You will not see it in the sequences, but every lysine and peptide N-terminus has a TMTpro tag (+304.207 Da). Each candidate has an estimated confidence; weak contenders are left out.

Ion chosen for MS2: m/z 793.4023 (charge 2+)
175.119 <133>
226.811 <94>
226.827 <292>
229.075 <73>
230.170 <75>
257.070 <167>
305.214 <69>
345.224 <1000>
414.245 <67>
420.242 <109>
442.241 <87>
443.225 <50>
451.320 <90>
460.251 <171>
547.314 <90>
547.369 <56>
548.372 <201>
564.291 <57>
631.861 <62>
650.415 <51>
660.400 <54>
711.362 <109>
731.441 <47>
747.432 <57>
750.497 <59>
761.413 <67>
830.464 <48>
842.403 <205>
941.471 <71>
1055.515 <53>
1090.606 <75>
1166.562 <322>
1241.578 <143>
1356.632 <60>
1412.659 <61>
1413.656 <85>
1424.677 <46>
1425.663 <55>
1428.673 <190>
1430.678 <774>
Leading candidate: DGSFMVNAN[Deamidated]GLR
Conf.: 99%
Modifications: deamidation on N9 | Molecular formula: C61[13C]7H109N17[15N]2O22S | Precursor error: +0.6 ppm | Share of listed intensity explained: 46% | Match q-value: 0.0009 | Source protein: Lipoprotein (Bd0415, Q6MQP5) | Taxon: Bdellovibrio bacteriovorus
Explained peaks:
- 175.119: y1
- 305.214: cleaved tag
- 345.224: y3
- 420.242: b1
- 442.241: y4-H2O
- 443.225: y4-NH3
- 460.251: y4
- 564.291: b3
- 711.362: b4
- 842.403: b5
- 941.471: b6
- 1055.515: b7
- 1166.562: y11
- 1241.578: b9

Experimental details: Digestion enzyme: trypsin. The instrument was Orbitrap Fusion Lumos.